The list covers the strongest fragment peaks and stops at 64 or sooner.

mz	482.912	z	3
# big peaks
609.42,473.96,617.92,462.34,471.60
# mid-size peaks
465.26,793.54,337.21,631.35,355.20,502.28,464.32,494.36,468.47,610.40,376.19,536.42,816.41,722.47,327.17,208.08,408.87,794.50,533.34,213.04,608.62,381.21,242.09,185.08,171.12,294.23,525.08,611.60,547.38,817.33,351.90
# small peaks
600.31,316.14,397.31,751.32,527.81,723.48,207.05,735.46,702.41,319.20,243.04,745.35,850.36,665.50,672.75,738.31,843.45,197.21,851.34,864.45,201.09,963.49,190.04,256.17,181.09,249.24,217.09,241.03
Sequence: VLYPNDNFFEGK[Label:2H(4)] (confident)
PTMs: a SILAC label on K12 | Formula: C68H91[2H]4N15O20 | Intensity explained: 28% | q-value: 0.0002
Annotation: a2 (185.08), y2 (208.08), b2 (213.04), y5++ (316.14), y3-H2O (319.20), y3 (337.21), b6++ (351.90), b3 (376.19), b7++ (408.87), y9++ (536.42), y10++ (617.92), y5 (631.35), y11-H2O++ (665.50), b6 (702.41), y6 (745.35), b7 (816.41), b7 iso1 (817.33), y7-NH3 (843.45), b8 (963.49)

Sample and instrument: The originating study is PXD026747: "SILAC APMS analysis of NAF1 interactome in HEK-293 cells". Species sampled: Homo sapiens. Sample conditions: strain: Flp-In T-REx 293; material: cells; time: 3 h induction. Digestion: trypsin. Acquisition was done on LTQ Orbitrap Elite. Fragments were measured at unit resolution, so match them within 0.5 m/z.